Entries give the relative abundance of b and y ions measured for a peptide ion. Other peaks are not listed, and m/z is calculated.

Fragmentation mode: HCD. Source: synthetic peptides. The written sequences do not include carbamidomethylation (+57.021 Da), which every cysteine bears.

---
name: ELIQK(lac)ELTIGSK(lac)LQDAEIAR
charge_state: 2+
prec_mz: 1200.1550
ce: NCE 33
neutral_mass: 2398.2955
mz: [175.119,243.134,246.156,356.218,359.240,484.277,488.283,559.320,674.347,684.393,802.405,813.435,915.489,926.519,1027.567,1115.605,1202.638,1259.659,1372.743,1473.791,1586.875,1715.917,1916.033]
RelativeIntensity: [0.128,0.144,0.086,0.065,0.076,0.044,0.044,0.292,0.104,0.106,0.121,0.093,0.152,0.027,0.014,0.042,0.197,1.000,0.321,0.364,0.194,0.156,0.073]
annotation: ["y1","b2","y2","b3","y3","b4","y4","y5","y6","b5","y7","b6","y8","b7","b8","y9","y10","y11","y12","y13","y14","y15","y16"]

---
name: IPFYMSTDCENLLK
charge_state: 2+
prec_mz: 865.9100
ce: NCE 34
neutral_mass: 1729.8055
mz: [147.113,211.144,260.197,358.213,487.324,521.276,616.366,652.316,776.397,891.424,955.423,992.472,1079.504,1115.454,1210.544,1358.539,1373.608,1520.676,1617.729]
RelativeIntensity: [0.504,0.612,0.288,0.354,0.263,0.161,0.122,0.059,0.397,0.299,0.094,0.459,1.000,0.069,0.781,0.088,0.812,0.448,0.083]
annotation: ["y1","b2","y2","b3","y4","b4","y5","b5","y6","y7","b8","y8","y9","b9","y10","b11","y11","y12","y13"]

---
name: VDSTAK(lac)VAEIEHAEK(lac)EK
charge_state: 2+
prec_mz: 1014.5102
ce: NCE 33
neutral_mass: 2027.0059
mz: [147.113,215.103,276.155,302.135,403.182,474.219,476.271,528.272,592.793,605.314,628.312,674.336,676.351,677.846,773.404,777.904,813.410,813.423,844.441,863.947,907.463,942.453,964.976,973.484,1055.537,1184.579,1255.616,1352.669,1354.685,1423.706,1552.749,1554.801,1625.838,1752.865]
RelativeIntensity: [0.037,0.135,0.065,0.054,0.041,0.122,0.168,0.012,0.020,0.153,0.024,0.166,0.291,0.026,0.047,0.067,0.432,0.432,0.014,0.019,0.041,0.278,0.022,0.019,0.268,0.314,1.000,0.025,0.590,0.024,0.039,0.285,0.111,0.023]
annotation: ["y1","b2","y2","b3","b4","b5","y3","y8 2+","y9 2+","y4","y10 2+","b6","y5","y11 2+","b7","y12 2+","y6","y13 2+","b8","y14 2+","y15 2+","y7","y16 2+","b9","y8","y9","y10","b12","y11","b13","b14","y12","y13","b15"]

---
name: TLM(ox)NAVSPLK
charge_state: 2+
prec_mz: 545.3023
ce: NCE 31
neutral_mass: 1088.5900
mz: [147.113,215.139,260.197,357.250,362.174,438.236,444.282,476.217,494.778,543.350,547.254,614.387,728.430,733.355,875.466,988.550]
RelativeIntensity: [0.819,1.000,0.105,0.484,0.080,0.270,0.799,0.037,0.053,0.403,0.056,0.221,0.688,0.072,0.910,0.042]
annotation: ["y1","b2","y2","y3","b3","y8 2+","y4","b4","y9 2+","y5","b5","y6","y7","b7","y8","y9"]

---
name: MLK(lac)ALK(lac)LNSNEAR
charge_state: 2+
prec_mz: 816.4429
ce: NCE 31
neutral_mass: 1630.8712
mz: [175.119,245.132,246.156,345.662,375.199,445.248,489.242,502.262,516.285,558.804,576.274,629.369,690.317,694.381,750.923,803.401,829.485,1003.517,1056.612,1116.601,1187.638,1257.687,1386.730,1387.754,1500.838]
RelativeIntensity: [0.331,0.190,0.255,0.011,0.076,1.000,0.099,0.047,0.385,0.018,0.195,0.136,0.497,0.056,0.013,0.851,0.058,0.773,0.022,0.833,0.953,0.008,0.004,0.209,0.019]
annotation: ["y1","b2","y2","y6 2+","y3","b3","y4","y8 2+","b4","y9 2+","y5","b5","y6","y11 2+","y12 2+","y7","b6","y8","b8","y9","y10","b10","b11","y11","y12"]

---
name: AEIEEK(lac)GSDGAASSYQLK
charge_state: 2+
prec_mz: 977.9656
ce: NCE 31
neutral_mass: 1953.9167
mz: [147.113,201.087,260.197,314.171,388.255,443.214,516.230,551.319,638.351,659.294,692.341,725.383,772.372,796.420,829.394,867.457,924.479,942.447,1039.505,1126.537,1183.559,1383.675,1404.613,1512.718,1641.760]
RelativeIntensity: [0.226,0.552,0.199,0.186,0.073,0.244,0.063,0.090,0.343,0.224,0.051,0.400,0.182,0.486,0.023,0.101,0.679,0.013,0.381,0.288,1.000,0.223,0.026,0.067,0.090]
annotation: ["y1","b2","y2","b3","y3","b4","b9 2+","y4","y5","b13 2+","y13 2+","y6","b6","y7","b7","y8","y9","y17 2+","y10","y11","y12","y13","b14","y14","y15"]

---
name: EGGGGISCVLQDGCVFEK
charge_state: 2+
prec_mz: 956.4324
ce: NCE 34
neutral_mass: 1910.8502
mz: [147.113,187.071,244.093,276.155,301.114,358.136,423.224,471.220,522.292,558.252,682.323,718.282,739.344,817.351,854.371,863.400,930.435,982.430,1095.514,1194.582,1354.613,1441.645,1554.729]
RelativeIntensity: [0.244,0.139,0.170,0.267,0.113,0.300,0.723,0.140,0.305,0.060,0.171,0.038,0.750,0.086,0.735,0.027,0.044,0.439,1.000,0.327,0.316,0.756,0.053]
annotation: ["y1","b2","b3","y2","b4","b5","y3","b6","y4","b7","y5","b8","y6","b9","y7","y16 2+","b10","y8","y9","y10","y11","y12","y13"]